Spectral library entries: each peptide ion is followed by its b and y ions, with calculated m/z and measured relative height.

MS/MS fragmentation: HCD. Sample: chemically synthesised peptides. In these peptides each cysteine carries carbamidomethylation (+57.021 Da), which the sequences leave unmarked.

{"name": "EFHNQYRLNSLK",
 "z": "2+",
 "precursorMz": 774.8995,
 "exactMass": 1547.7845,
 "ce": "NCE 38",
 "x": [147.1128,260.1969,414.1772,710.3782,893.5203,1021.5789,1135.6218,1272.6808],
 "height": [68,15,58,17,48,58,100,16],
 "assignment": ["y1","y2","b3","y11++","y7","y8","y9","y10"]}

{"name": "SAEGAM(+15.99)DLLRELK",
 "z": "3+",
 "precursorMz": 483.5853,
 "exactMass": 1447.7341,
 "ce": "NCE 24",
 "x": [147.1128,159.0764,260.1969,273.1739,288.1190,329.7159,345.1405,386.2580,389.2395,416.1776,443.7715,517.2892,530.7582,545.3406,552.8077,581.3184,595.2795,645.8397,658.4246,678.2399,681.3583,771.5087,886.5356,1033.5710,1161.6296],
 "height": [3,37,6,1,4,1,1,2,1,1,2,4,1,1,6,58,1,100,1,1,10,1,1,1,1],
 "assignment": ["y1","b2","y2","y4++","b3","y5++","b4","y6++","y3","b5","y7++","y8++","b10++","y4","y9++","y10++","b11++","y11++","y5","b7","y12++","y6","y7","y8","y10"]}

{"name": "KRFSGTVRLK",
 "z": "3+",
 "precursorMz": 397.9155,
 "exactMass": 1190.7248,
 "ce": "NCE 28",
 "x": [143.1053,147.1128,260.1969,308.7107,337.2214,416.2980,466.7749,515.3664,523.3169,532.3222,616.4141,673.4355,760.4676],
 "height": [7,100,10,14,12,29,22,43,36,86,15,21,11],
 "assignment": ["b2++","y1","y2","y5++","y6++","y3","b8++","y4","b9++","y9++","y5","y6","y7"]}

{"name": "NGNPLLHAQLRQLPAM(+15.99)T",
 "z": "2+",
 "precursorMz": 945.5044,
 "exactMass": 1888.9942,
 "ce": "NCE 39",
 "x": [172.0717,267.1009,286.1146,338.1380,383.1674,409.2194,435.1908,496.2514,609.3355,746.3944,945.4901,945.5186,1073.5771,1144.6143,1281.6732,1394.7573],
 "height": [59,24,100,13,42,8,30,21,20,18,23,23,13,32,25,10],
 "assignment": ["b2","y2","b3","y3","b4","b8++","y4","b5","b6","b7","b9","y8","y9","y10","y11","y12"]}

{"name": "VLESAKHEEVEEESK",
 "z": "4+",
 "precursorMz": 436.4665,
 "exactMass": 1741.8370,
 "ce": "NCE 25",
 "x": [147.1128,213.1598,234.1448,341.8417,363.1874,417.8787,467.8879,492.2300,510.9021,512.2589,548.5968,561.7931,621.2726,626.3144,657.8123,690.8357,701.3282,720.3410,765.8495],
 "height": [9,14,17,12,8,6,4,22,21,26,100,9,17,5,4,4,22,6,8],
 "assignment": ["y1","b2","y2","b9+++","y3","b11+++","y12+++","y4","y13+++","b9++","y14+++","b10++","y5","b11++","y11++","b12++","y12++","y6","y13++"]}

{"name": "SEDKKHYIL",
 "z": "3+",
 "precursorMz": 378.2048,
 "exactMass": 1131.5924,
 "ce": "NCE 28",
 "x": [132.1019,217.0819,245.1860,332.1089,363.1825,401.2527,408.2493,444.7141,458.7662,501.2562,523.2875,545.3082,588.2988,725.3577,888.4210],
 "height": [100,46,13,15,8,14,1,63,34,36,14,4,5,3,7],
 "assignment": ["y1","b2","y2","b3","b6++","y6++","y3","b7++","y7++","b8++","y8++","y4","b5","b6","b7"]}

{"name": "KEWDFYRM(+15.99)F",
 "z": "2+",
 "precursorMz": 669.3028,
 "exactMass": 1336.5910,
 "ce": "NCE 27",
 "x": [166.0863,258.1448,313.1216,444.2242,469.2228,513.2456,559.2511,586.7633,632.2861,706.3195,779.3545,869.3828,894.3815,1025.4839,1080.4608,1209.5034],
 "height": [2,14,5,11,9,9,29,13,15,6,47,6,38,5,100,61],
 "assignment": ["y1","b2","y2","b3","y3","b7++","b4","b8++","y4","b5","y5","b6","y6","b7","y7","y8"]}

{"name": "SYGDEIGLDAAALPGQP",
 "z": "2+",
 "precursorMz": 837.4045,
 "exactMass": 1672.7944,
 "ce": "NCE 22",
 "x": [116.0706,301.1506,398.2034,511.2875,552.1936,582.3246,665.2777,835.3832,950.4102,1009.5313,1021.4473,1092.4844,1122.6154,1163.5215,1276.6056,1558.7384],
 "height": [25,9,100,11,3,2,5,6,3,3,4,9,3,22,56,10],
 "assignment": ["y1","y3","y4","y5","b5","y6","b6","b8","b9","y11","b10","b11","y12","b12","b13","b16"]}